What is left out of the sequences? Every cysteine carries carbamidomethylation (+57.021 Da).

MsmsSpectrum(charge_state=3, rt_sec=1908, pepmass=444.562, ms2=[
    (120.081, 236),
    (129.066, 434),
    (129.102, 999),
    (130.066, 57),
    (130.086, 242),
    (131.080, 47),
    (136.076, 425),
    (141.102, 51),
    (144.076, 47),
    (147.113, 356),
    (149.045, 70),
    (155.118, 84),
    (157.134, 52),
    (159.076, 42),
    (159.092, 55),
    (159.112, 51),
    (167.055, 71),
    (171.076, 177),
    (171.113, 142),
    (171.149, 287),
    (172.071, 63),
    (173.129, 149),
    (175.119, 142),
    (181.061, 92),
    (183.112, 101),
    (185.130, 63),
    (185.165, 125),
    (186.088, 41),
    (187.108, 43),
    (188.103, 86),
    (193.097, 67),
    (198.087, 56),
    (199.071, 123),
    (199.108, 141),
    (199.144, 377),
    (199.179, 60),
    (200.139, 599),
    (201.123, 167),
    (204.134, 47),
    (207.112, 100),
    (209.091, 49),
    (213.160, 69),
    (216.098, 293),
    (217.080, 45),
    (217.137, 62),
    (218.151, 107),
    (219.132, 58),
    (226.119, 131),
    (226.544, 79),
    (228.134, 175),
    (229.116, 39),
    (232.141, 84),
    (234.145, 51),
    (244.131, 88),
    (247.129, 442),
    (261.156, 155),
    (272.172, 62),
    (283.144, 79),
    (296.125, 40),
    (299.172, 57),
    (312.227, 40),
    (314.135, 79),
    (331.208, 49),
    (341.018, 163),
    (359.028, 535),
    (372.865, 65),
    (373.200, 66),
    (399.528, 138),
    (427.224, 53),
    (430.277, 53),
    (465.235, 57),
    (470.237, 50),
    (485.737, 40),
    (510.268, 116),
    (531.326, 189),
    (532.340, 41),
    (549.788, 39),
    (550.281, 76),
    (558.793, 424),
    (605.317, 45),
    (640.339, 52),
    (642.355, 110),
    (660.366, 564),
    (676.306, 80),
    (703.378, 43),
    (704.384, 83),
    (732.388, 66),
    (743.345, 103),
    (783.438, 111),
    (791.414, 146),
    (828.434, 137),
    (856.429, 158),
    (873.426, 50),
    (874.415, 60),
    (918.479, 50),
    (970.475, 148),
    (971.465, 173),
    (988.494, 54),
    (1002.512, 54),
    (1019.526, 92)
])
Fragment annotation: [(129.102, "y1-H2O"), (130.086, "y1-NH3"), (131.080, "y2++"), (147.113, "y1"), (159.092, "imm. W"), (188.103, "a2"), (198.087, "b2-H2O"), (199.071, "b2-NH3"), (216.098, "b2"), (244.131, "y2-NH3"), (261.156, "y2"), (296.125, "b3-NH3"), (372.865, "y9+++"), (373.200, "y9+++ isotope"), (510.268, "y8++"), (549.788, "y9-H2O++"), (550.281, "y9-NH3++"), (558.793, "y9++"), (918.479, "y7"), (1019.526, "y8")]
Candidates:
1) TNPTDRWSLNK [0.99]
Chemical formula: C57H90N18O19 | Matched intensity: 26% | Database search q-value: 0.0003 | Protein match: Diguanylate cyclase (GGDEF) domain-containing protein (Ferpe_0872, H9UBU3) | Position in protein: 260-270 | Taxon: Fervidobacterium pennivorans

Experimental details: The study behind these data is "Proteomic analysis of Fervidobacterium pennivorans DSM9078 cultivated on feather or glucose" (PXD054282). The material is from Fervidobacterium pennivorans DSM 9078. The sample: strain: DSM 9078; genome: CP003260. For digestion, trypsin was used. Instrument | Orbitrap Exploris 480.